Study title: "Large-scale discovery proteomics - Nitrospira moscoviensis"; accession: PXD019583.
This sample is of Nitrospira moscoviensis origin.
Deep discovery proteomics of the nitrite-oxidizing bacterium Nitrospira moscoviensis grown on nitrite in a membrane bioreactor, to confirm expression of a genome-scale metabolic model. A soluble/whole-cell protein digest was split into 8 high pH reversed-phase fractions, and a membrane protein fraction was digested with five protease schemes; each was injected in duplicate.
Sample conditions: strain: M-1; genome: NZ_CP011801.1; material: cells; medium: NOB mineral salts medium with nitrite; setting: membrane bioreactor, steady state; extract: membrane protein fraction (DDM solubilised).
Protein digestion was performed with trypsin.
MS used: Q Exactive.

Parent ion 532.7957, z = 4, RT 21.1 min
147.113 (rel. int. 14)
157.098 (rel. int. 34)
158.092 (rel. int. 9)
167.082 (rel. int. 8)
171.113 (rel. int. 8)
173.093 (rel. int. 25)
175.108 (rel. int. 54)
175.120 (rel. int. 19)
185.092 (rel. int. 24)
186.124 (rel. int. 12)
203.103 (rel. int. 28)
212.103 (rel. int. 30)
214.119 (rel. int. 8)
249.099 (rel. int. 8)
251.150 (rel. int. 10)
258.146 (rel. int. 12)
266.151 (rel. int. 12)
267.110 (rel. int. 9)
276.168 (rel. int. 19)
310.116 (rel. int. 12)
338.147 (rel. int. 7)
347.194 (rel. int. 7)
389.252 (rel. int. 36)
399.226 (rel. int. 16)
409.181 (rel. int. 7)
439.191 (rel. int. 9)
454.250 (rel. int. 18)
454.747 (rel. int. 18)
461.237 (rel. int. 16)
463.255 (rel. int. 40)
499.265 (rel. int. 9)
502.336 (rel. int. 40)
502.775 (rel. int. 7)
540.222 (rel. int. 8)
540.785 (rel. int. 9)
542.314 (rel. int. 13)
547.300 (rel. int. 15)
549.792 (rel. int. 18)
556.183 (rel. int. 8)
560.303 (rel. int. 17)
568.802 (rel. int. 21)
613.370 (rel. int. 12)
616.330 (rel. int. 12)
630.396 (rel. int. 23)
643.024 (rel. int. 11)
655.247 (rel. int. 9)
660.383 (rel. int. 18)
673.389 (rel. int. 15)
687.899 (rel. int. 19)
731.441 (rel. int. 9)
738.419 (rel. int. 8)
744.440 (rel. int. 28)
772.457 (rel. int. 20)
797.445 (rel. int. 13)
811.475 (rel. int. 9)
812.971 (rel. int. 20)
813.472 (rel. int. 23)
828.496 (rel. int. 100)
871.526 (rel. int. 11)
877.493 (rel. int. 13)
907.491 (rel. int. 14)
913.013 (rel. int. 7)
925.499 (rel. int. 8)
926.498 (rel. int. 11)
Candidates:
  TTTAEHLFRKDPTQLLTR	99%
Modified residues: none
Molecular formula: C93H154N28O29
Share of listed intensity explained: 58%
Protein match: Large ribosomal subunit protein uL13 (rplM, A0A0K2GC42)
Organism: Nitrospira moscoviensis
Neutral mass: 2127.154 Da
What each peak is:
175.120 → y1
276.168 → y2
389.252 → y3
502.336 → y4
630.396 → y5
731.441 → y6
828.496 → y7
687.899 → y11 2+
744.440 → y12 2+
812.971 → y13 2+
542.314 → y13 3+
877.493 → y14 2+
913.013 → y15 2+
203.103 → b2
158.092 → y1-NH3
186.124 → y3-H2O 2+
613.370 → y5-NH3
811.475 → y7-NH3
926.498 → y8-NH3
463.255 → y8-H2O 2+
185.092 → b2-H2O
175.108 → a2
173.093 → internal TA
249.099 → internal EH-H2O
251.150 → internal HL
267.110 → internal EH
338.147 → internal AEH
547.300 → internal FRKD
813.472 → y13 2+ 13C
Probably mixed in: GKHRPTFTPNVDMGDHVVIVNAEK, charge 5, m/z 533.08; its peaks: y1 147.113, y3 347.194, y4 461.237, y5 560.303, y6 673.389, y7 772.457, y8 871.526, b8 925.499